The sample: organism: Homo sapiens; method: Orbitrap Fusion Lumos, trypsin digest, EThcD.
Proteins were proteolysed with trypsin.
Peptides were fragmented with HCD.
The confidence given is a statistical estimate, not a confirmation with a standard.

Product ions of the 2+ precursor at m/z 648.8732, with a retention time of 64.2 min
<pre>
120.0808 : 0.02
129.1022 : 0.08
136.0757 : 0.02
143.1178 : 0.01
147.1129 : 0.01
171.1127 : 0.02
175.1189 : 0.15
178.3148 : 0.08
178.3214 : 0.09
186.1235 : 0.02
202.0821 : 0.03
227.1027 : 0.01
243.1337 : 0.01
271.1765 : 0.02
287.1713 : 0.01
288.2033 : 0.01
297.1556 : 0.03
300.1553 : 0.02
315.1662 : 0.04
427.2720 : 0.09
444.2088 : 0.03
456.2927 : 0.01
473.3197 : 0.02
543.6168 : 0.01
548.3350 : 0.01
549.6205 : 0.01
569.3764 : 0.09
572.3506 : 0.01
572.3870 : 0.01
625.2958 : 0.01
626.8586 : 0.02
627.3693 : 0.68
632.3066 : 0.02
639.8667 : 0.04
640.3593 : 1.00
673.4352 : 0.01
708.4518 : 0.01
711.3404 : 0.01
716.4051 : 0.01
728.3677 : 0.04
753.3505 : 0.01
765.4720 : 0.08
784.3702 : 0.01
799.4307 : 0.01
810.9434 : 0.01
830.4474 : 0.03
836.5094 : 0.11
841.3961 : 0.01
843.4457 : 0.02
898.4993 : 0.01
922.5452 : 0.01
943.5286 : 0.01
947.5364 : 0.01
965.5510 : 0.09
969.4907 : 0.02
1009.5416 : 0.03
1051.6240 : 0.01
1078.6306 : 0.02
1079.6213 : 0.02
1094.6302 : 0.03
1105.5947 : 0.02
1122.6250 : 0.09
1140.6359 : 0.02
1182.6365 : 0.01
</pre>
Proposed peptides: {"[Carbamyl]-GTLEAGRPAILR": 0.85}
Modified residues: carbamylation on the N-terminus
Formula: C55H97N19O17
Calculated mass: 1295.7310 Da
Mass error: +0.7 ppm
Share of listed intensity explained: 59%
Bonds covered: 6 of 11
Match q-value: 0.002
Measured neutral mass: 1295.732 Da
Annotated peaks:
- 175.1189: y1+
- 288.2033: y2+
- 569.3764: y5+
- 427.2720: y8++
- 548.3350: y10++
- 202.0821: b2+
- 315.1662: b3+
- 444.2088: b4+
- 728.3677: b7+
- 1009.5416: b10+
- 1122.6250: b11+
- 271.1765: y2-NH3+
- 708.4518: y6-NH3+
- 765.4720: y7-NH3+
- 836.5094: y8-NH3+
- 965.5510: y9-NH3+
- 1078.6306: y10-NH3+
- 297.1556: b3-H2O+
- 711.3404: b7-NH3+
- 1105.5947: b11-NH3+
- 287.1713: a3+
- 1094.6302: a11+
- 639.8667: precursor-H2O++
- 640.3593: precursor-NH3++
- 243.1337: int(LE)